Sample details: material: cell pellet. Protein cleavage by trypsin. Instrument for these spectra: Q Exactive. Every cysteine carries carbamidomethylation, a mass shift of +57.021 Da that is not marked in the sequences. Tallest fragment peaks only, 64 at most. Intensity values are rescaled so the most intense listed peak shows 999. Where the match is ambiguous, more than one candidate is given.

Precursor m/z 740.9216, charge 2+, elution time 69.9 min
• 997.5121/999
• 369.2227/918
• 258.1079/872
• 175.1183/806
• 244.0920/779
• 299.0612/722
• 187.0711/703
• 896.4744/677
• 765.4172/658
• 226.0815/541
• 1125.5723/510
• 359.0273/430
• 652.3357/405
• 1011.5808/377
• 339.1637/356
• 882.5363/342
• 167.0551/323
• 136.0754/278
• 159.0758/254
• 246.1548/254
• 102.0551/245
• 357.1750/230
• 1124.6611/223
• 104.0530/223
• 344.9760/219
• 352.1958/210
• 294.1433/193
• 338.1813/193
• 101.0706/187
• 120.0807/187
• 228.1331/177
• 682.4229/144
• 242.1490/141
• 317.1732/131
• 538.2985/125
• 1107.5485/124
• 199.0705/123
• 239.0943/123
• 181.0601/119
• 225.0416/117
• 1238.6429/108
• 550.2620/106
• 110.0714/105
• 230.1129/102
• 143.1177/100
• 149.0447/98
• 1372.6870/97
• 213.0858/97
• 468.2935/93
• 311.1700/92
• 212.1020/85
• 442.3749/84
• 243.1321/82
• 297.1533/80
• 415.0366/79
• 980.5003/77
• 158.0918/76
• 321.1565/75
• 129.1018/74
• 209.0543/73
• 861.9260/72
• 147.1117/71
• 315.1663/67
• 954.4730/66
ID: DAAVLESLTLVPPR
Certainty: almost certain, 99%
Could also be: none
Modified residues: none
Elemental formula: C66H113N17O21
Error: -0.7 ppm
Bonds covered: 9 of 13
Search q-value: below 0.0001
Protein: DUF2764 domain-containing protein (HMPREF9195_00222, A0AA87NRQ1)
Position in protein: 39-52
Measured neutral mass: 1479.829 Da
Fragment ions:
y3: 369.22
b3: 258.11
y1: 175.12
b2: 187.07
y9: 1011.58
b4-H2O: 339.16
y8: 882.54
a2: 159.08
imm. E: 102.06
b4: 357.18
y10: 1124.66
y3-NH3: 352.20
y6: 682.42
internal AAV: 242.15
a3: 230.11
y4: 468.29
y1-NH3: 158.09
Another precursor seems to contribute: ENLQTMLNSLYR (2+, m/z 741.37): b2 244.09, y2 338.18, y4 538.30, y5 652.34, y8 997.51, y9 1125.57